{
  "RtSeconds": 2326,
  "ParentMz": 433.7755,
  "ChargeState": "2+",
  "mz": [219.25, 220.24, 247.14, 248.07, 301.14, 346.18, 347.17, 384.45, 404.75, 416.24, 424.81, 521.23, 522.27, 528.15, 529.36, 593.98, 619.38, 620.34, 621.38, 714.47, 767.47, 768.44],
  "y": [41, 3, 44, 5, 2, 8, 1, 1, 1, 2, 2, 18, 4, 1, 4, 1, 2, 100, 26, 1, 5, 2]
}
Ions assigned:
y5+	521.23
y6+	620.34
y7+	767.47
b2+	247.14
b3+	346.18
b7+	714.47
a2+	219.25
precursor-H2O++	424.81
y5+ isotope	522.27
y6+ isotope	621.38
y7+ isotope	768.44
Leading candidate: VFVSPLAK[+6.0201], 99%
Chemical formula: C36[13C]6H69N9O10
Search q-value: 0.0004
From protein: Dihydrolipoyllysine-residue acetyltransferase component of pyruvate dehydrogenase complex, mitochondrial (Dlat, Q8BMF4)
Location: 350-357
Order not shown by the fragments: S4-A7

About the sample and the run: Material from Mus musculus was analysed. Recorded for this sample: treatment: pulsed SILAC heavy lysine diet. Proteolysis: trypsin. Precursor fragmentation: CID. Fragments were measured at unit resolution, so match them within 0.5 m/z.